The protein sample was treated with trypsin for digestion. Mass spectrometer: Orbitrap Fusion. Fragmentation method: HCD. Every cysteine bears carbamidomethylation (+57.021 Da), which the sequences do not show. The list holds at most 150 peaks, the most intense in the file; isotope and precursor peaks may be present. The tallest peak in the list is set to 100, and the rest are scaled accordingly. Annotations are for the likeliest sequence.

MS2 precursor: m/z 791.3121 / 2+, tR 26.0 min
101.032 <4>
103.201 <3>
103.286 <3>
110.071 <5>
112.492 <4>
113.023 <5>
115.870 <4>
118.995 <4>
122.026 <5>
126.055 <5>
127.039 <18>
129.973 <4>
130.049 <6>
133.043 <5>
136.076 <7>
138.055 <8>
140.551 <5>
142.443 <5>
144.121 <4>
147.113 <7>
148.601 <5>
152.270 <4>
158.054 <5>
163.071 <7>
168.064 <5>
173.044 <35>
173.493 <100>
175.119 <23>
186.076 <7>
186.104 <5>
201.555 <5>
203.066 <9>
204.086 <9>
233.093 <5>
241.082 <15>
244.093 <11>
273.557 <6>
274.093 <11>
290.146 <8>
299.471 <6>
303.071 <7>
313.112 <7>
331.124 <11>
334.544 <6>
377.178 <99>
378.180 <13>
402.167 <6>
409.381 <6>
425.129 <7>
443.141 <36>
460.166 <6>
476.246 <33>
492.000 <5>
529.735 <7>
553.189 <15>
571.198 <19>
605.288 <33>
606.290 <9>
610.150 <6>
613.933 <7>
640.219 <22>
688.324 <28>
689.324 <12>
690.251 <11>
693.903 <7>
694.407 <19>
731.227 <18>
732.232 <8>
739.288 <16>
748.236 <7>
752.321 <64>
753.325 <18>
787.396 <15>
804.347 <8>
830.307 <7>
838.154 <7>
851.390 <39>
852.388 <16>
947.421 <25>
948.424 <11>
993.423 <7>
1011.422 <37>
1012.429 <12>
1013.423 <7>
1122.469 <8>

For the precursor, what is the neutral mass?
First m/z − 1.00728, then × 2: 1580.610 Da.

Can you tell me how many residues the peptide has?
Its length is 13 residues.

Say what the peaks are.
175.119: y1 | 290.146: y2 | 377.178: y3 | 476.246: y4 | 605.288: y5 | 752.321: y6 | 851.390: y7 | 1011.422: y8 | 241.082: b2 | 443.141: b4 | 571.198: b5 | 731.227: b6 | 688.324: y6-CH4SO | 787.396: y7-CH4SO | 947.421: y8-CH4SO | 425.129: b4-H2O | 553.189: b5-H2O | 203.066: SD internal | 244.093: DQ internal | 313.112: SDQ-H2O internal | 331.124: SDQ internal | 460.166: ESDQ internal | 133.043: imm. C(cam) | 378.180: y3 iso1 | 606.290: y5 iso1 | 689.324: y6-CH4SO iso1 | 732.232: b6 iso1 | 753.325: y6 iso1 | 852.388: y7 iso1 | 948.424: y8-CH4SO iso1 | 1012.429: y8 iso1 | 1013.423: y8 iso2

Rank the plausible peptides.
[Gln->pyro-Glu]-QESDQCVM[Oxidation]EVSDR (99%)

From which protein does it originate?
Trefoil factor 2 (TFF2, Q03403), residues 76 to 88.

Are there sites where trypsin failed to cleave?
No missed sites.

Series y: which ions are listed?
y1, y2, y3, y4, y5, y6, y7 and y8.